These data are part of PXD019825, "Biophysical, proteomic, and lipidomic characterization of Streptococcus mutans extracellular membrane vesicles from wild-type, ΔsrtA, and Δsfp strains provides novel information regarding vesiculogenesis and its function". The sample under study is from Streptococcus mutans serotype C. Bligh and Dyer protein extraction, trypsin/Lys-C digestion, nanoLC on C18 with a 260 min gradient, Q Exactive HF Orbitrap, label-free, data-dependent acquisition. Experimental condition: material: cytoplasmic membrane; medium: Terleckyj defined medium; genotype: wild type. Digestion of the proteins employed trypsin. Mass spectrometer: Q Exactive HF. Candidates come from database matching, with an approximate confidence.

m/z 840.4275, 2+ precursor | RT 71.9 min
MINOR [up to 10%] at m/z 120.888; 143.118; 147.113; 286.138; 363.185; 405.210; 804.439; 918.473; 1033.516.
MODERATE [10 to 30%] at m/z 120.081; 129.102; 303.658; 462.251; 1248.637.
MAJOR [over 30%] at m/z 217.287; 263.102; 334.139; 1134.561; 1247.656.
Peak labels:
120.081 Imm-F
129.102 y1-18
147.113 y1
263.102 b2
286.138 DAV internal
334.139 b3
363.185 y3
462.251 y4
804.439 y8
918.473 y9
1033.516 y10
1134.561 y11
1247.656 y12
Candidate sequences:
1. FDAVLTDNGATIVESK (prob. 99%)
Mods: none | Theoretical neutral mass: 1678.8414 Da | Precursor error: -0.6 ppm | Matched intensity: 78% | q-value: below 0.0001 | Protein match: Small ribosomal subunit protein bS6 (rpsF, Q8DSD7) | Protein's organism: Streptococcus mutans | Neutral mass: 1678.840 Da